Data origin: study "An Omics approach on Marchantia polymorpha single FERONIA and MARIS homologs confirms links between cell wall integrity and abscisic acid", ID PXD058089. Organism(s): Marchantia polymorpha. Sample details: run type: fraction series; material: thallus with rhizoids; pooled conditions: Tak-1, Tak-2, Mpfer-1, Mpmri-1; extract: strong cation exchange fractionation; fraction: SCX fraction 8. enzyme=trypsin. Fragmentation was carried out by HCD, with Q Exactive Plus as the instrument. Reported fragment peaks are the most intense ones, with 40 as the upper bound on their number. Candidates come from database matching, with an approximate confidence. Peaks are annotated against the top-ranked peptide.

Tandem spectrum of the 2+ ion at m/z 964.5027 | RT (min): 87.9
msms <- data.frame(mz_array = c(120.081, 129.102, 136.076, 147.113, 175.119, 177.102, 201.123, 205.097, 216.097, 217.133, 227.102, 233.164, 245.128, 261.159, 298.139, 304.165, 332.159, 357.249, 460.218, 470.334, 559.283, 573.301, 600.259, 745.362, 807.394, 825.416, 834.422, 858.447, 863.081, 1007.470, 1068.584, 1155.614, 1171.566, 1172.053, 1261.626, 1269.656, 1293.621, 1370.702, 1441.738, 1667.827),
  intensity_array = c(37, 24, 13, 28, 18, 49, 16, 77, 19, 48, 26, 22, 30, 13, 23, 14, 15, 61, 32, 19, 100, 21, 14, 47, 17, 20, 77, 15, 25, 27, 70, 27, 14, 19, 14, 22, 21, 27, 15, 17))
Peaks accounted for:
120.081 immonium F
175.119 y1
216.097 int. TN
217.133 int. FP-CO
227.102 int. PE
233.164 a2
245.128 int. FP
261.159 b2
298.139 int. PEA
304.165 y2
559.283 y5
600.259 int. PEATNS
745.362 y6
825.416 y15-H2O++
834.422 y15++
858.447 y7
1068.584 y9
1155.614 y10
1269.656 y11
1370.702 y12
1441.738 y13
1667.827 y15
Possible identities: {"LFPEATNSPLLWPSAER": "confident"}
Elemental formula: C89H134N22O26
Monoisotopic mass: 1926.9840 Da
Error: +3.6 ppm
Intensity explained: 59%
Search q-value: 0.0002
Order taken from the database: L1-F2, P3-E4, P9-L10, P13-A15